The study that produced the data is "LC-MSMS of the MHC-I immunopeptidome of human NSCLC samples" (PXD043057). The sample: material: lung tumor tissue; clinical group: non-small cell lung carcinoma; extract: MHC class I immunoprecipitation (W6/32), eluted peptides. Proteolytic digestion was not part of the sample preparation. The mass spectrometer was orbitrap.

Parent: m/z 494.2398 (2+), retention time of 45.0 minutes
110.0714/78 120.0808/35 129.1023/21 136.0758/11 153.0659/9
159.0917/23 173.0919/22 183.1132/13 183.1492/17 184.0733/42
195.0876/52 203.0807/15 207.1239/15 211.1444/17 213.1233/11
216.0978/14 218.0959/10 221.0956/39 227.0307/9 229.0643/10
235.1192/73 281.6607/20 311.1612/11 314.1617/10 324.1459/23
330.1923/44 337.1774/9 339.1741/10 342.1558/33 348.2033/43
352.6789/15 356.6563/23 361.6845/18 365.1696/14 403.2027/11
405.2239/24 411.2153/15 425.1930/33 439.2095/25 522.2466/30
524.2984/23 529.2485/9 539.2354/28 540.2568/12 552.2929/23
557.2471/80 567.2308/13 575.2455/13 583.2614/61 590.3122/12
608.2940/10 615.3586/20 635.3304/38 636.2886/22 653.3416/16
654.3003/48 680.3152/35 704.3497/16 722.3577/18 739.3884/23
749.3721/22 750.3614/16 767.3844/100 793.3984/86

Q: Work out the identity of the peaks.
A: 110.0714: Imm-H; 120.0808: Imm-F; 183.1492: a2; 211.1444: b2; 221.0956: y2; 330.1923: b3-H2O; 342.1558: int HGF; 348.2033: b3; 405.2239: b4; 439.2095: int PHGF; 524.2984: a5; 540.2568: int PHGFT; 552.2929: b5; 635.3304: b6-H2O; 653.3416: b6; 654.3003: int PHGFTN; 739.3884: a7; 749.3721: b7-H2O; 750.3614: b7-NH3; 767.3844: b7

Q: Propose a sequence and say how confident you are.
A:
1. LPHGFTNMA	confident, 99%

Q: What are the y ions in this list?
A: y2.

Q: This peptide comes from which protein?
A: Ataxin-2-like protein (ATXN2L, Q8WWM7), residues 953 to 961.

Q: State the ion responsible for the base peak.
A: Ion b7 is the peak at m/z 767.3844: the first 7 residues (LPHGFTN), charge 1+.